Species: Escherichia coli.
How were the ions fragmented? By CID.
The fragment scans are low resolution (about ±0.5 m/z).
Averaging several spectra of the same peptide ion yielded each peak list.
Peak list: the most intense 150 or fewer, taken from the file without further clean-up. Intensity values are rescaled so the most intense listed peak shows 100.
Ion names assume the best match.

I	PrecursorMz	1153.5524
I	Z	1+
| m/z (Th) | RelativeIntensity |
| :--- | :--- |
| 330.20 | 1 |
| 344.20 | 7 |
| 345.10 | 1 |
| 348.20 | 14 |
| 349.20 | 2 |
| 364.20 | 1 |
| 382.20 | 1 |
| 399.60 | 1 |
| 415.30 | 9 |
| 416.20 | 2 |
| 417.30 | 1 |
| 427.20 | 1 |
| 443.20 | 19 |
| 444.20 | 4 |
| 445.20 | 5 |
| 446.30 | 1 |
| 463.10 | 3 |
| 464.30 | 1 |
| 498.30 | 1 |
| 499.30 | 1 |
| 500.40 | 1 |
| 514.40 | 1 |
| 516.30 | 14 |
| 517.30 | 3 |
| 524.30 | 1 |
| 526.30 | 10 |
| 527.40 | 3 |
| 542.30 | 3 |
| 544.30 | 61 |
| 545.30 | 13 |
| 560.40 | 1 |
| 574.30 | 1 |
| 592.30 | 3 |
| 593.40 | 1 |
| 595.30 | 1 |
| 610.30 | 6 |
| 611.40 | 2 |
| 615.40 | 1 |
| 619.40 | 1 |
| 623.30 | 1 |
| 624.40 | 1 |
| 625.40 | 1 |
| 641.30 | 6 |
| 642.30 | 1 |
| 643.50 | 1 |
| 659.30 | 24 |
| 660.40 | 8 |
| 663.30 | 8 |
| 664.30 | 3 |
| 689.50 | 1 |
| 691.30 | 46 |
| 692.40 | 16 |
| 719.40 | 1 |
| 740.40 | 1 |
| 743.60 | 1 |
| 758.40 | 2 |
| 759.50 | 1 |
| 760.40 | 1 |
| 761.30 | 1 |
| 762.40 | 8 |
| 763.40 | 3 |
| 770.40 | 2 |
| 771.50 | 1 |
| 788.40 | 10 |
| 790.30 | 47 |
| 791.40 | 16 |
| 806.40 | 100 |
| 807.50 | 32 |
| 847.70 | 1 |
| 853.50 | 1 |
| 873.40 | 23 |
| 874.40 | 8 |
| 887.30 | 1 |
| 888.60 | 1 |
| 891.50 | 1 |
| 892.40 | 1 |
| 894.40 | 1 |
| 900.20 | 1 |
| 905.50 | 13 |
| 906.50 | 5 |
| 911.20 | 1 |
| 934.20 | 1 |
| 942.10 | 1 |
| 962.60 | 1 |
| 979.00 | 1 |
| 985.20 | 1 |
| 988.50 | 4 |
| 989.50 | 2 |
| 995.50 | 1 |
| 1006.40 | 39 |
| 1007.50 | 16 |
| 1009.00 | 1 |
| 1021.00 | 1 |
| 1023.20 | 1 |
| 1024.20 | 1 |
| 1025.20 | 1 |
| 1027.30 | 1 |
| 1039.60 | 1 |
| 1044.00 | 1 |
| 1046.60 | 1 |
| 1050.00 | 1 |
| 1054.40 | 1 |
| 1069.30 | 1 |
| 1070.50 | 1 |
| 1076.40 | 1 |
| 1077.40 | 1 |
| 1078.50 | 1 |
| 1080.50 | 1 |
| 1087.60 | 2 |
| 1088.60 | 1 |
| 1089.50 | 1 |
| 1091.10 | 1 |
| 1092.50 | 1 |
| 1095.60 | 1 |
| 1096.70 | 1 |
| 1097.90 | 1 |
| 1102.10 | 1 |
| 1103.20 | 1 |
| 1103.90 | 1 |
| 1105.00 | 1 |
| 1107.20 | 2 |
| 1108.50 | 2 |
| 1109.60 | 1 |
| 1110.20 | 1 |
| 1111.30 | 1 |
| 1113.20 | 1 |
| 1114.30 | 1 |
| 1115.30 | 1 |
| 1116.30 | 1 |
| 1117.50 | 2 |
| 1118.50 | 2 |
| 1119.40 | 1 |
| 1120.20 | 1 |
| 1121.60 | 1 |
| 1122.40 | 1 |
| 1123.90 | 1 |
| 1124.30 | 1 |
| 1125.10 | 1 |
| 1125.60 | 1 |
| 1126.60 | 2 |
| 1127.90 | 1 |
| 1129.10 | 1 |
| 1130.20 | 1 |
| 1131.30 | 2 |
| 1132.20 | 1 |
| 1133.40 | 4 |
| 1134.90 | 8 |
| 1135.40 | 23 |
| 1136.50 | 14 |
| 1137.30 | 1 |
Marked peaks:
y5+: 610.30
y7+ +PV: 806.40
y8+ +V: 905.50
b3+ +Q[Gln->pyro-Glu]HV: 348.20
b5+ +PV: 544.30
b7+ +FV: 790.30
b9+ +TD: 1006.40
y7-H2O+: 788.40
b5-H2O+: 526.30
b8-H2O+: 873.40
b9-H2O+: 988.50
a5+: 516.30
a6+: 663.30
b6+ or y6-H2O+: 691.30
b5-H2O+ M+1: 527.40
b5+ M+1: 545.30
y5+ M+1: 611.40
b7+ M+1: 791.40
y7+ M+1: 807.50
b8-H2O+ M+1: 874.40
y8+ M+1: 906.50
b9-H2O+ M+1: 989.50
b9+ M+1: 1007.50
Peptide candidates:
1) Q[Gln->pyro-Glu]HVPVFVTDE, probability 0.99
Mods: cyclisation to pyroglutamate on Q1
Elemental formula: C53H76N12O17
Calculated monoisotopic mass: 1152.5451 Da
Backbone bonds with an ion: 5 of 9
Source protein: Small ribosomal subunit protein uS19 (rpsS, P0A7U3)
Residues: 56-65